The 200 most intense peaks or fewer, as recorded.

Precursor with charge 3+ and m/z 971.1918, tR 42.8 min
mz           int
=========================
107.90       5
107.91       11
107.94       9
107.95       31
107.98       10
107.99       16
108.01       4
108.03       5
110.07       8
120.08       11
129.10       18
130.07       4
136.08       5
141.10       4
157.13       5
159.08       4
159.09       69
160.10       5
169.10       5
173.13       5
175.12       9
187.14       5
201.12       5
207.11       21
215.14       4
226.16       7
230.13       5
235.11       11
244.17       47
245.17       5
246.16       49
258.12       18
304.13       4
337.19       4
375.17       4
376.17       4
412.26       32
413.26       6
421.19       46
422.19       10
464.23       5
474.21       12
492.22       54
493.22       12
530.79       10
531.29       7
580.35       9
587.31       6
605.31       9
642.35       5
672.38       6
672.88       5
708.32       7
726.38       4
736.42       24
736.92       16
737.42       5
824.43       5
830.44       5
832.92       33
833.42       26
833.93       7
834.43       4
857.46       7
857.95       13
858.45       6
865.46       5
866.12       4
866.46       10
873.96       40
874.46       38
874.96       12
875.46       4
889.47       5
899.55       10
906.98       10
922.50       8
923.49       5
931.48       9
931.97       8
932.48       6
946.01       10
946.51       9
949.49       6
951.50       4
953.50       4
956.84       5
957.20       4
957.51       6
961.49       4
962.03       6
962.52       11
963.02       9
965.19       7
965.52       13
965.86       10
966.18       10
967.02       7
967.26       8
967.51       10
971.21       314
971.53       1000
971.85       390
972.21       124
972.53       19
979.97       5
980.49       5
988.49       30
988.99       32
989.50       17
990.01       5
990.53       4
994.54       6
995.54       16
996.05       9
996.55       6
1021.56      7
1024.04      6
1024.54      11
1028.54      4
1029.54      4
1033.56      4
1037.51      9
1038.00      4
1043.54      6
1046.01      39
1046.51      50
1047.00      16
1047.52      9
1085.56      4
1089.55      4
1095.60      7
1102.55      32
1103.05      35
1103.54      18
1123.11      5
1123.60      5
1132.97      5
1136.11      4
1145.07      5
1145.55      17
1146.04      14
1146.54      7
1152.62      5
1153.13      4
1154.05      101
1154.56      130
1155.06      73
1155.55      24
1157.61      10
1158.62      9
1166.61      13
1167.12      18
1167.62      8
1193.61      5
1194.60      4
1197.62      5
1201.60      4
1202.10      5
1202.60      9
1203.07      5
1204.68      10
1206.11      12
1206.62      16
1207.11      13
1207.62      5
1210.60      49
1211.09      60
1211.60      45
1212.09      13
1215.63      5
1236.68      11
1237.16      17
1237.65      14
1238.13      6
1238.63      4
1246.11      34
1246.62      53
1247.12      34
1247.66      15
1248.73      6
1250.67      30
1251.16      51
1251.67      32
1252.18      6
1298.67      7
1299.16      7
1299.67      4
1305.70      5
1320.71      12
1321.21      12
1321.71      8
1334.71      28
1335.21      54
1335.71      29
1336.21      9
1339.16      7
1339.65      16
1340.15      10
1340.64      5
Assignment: SLVARDFAEAFSRVDIIVGPTSPAPAPK
Match confidence: 0.90
Next best: none found
Modifications: none | Elemental formula: C132H211N35O39 | Calculated monoisotopic mass: 2910.5603 Da | Explained intensity: 14% | Cleavages seen: 12 of 27 | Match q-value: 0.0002 | Protein match: Glutamyl-tRNA(Gln) amidotransferase subunit A (gatA, B2UMP4) | Location: 375-402 | Order not fixed by the main ion series: S1-L2, V3-D6, F7-E9, A10-D15, P20-T21, P23-A24, P25-A26, P27-K28
Fragment annotation:
m/z 1335.21: b26++ isotope
m/z 1251.16: b24++ isotope
m/z 244.17: y2
m/z 832.92: b15++
m/z 1251.67: b24++ 2nd isotope
m/z 412.26: y4
m/z 1250.67: b24++
m/z 1335.71: b26++ 2nd isotope
m/z 1334.71: b26++
m/z 833.42: b15++ isotope
m/z 129.10: y1-H2O
m/z 1167.12: b22++ isotope
m/z 995.54: b18++
m/z 965.52: prec-H2O+++ isotope
m/z 1166.61: b22++
m/z 1024.54: b19++ isotope
m/z 120.08: Imm-F
m/z 946.01: b17++
m/z 965.86: prec-H2O+++ 2nd isotope
m/z 1157.61: b22-H2O++
m/z 996.05: b18++ isotope
m/z 580.35: y6
m/z 946.51: b17++ isotope
m/z 1336.21: b26++ 3rd isotope
m/z 1167.62: b22++ 2nd isotope
m/z 922.50: y10
m/z 833.93: b15++ 2nd isotope
m/z 965.19: prec-H2O+++
m/z 1021.56: y11
m/z 226.16: y2-H2O
m/z 1024.04: b19++
m/z 962.03: y19++
m/z 413.26: y4 isotope
m/z 996.55: b18++ 2nd isotope
m/z 889.47: b16++
m/z 642.35: b6
m/z 1123.60: b21++ isotope
m/z 201.12: b2
m/z 173.13: a2
m/z 1123.11: b21++
m/z 245.17: y2 isotope
m/z 834.43: b15++ 3rd isotope

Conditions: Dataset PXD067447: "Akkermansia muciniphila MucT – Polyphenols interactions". Source organism: Akkermansia muciniphila ATCC BAA-835. Sample conditions: strain: MucT (ATCC BAA-835); material: cells; medium: basal medium; treatment: vehicle control; time: 21 h. Protein digestion was performed with trypsin. MS/MS on Orbitrap Exploris 480, fragmentation by HCD.